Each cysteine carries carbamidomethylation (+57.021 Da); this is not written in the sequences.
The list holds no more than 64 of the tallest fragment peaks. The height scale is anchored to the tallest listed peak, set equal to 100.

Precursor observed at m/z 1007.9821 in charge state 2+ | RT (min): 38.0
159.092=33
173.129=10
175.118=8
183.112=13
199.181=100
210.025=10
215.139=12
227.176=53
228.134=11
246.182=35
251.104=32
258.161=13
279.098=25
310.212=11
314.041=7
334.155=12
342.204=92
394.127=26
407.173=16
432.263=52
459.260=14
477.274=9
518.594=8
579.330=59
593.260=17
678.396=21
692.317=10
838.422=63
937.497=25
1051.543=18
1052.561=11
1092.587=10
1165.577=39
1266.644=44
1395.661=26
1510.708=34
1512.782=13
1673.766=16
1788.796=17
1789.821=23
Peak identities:
W immonium	159.092
a2	199.181
b2	227.176
y2	246.182
int(DY-CO)	251.104
int(DY)	279.098
int(FW)	334.155
b3	342.204
int(DYD)	394.127
int(CVF)	407.173
y3	432.263
y4	579.330
y5	678.396
y6	838.422
y7	937.497
y8	1051.543
y9	1165.577
y10	1266.644
y11	1395.661
y12	1510.708
y13	1673.766
y14	1788.796
ID: LLDYDETNNVCVFWVK (99%)
Calculated monoisotopic mass: 2013.9506 Da
Bonds covered: 13 of 15
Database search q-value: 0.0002

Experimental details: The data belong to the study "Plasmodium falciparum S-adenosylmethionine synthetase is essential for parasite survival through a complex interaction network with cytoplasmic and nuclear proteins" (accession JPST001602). Recorded for this sample: organism: Plasmodium falciparum; strain: NF54; extract: streptavidin pull-down of biotinylated proteins; method: nanoLC-MS/MS Orbitrap Exploris 480 DDA positive mode. The proteins underwent trypsin digestion. Ion dissociation was performed by HCD.